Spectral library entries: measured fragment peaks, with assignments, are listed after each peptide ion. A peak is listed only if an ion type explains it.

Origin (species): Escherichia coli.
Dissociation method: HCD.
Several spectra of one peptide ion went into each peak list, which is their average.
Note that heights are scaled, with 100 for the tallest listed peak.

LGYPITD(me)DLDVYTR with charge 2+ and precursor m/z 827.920
- (136.076 : 100) [imm(Y)]
- (158.092 : 4) [y(1)-17]
- (171.113 : 6) [b(2)]
- (175.119 : 22) [y(1)]
- (183.149 : 76) [internal PI-28]
- (211.144 : 25) [internal PI]
- (215.139 : 5) [internal IT]
- (231.097 : 4) [internal TD(me)]
- (233.128 : 4) [internal YP-28]
- (259.139 : 6) [y(2)-17]
- (261.123 : 5) [internal YP]
- (276.167 : 6) [y(2)]
- (294.181 : 5) [internal PIT-18]
- (312.191 : 8) [internal PIT]
- (334.177 : 4) [b(3)]
- (344.144 : 5) [internal DLD]
- (346.124 : 4) [internal TD(me)D]
- (422.202 : 4) [y(3)-17]
- (439.230 : 9) [y(3)]
- (538.299 : 34) [y(4)]
- (652.328 : 5) [y(11)-18^2]
- (653.325 : 10) [y(5)]
- (661.334 : 9) [y(11)^2]
- (766.409 : 22) [y(6)]
- (881.435 : 18) [y(7)]
- (1010.473 : 16) [y(8)]
- (1111.523 : 60) [y(9)]
- (1224.607 : 15) [y(10)]
- (1321.659 : 24) [y(11)]
Match probability: 98%